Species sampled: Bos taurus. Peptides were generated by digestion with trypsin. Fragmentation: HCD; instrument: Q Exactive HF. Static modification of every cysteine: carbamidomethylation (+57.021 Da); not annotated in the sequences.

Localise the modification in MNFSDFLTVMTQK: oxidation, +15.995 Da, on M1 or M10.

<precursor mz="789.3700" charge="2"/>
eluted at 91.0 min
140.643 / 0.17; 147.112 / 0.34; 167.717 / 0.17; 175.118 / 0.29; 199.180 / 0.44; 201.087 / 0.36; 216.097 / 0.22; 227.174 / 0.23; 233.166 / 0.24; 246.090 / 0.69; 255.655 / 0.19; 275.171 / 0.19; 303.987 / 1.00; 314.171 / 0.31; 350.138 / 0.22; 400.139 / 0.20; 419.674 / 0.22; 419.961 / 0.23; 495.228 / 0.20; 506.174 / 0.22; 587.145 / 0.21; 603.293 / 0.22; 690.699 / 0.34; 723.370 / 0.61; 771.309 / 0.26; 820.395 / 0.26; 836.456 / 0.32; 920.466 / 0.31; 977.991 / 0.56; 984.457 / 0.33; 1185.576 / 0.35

Evidence: b2 at 246.090, y6 at 723.370 and y10 at 1185.576. Fits M10. Does not fit M1. The modification lies on M10, hence MNFSDFLTVM[+15.9949]TQK.

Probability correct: 0.99
What each peak is:
147.112 → y1
275.171 → y2
723.370 → y6
836.456 → y7
1185.576 → y10
246.090 → b2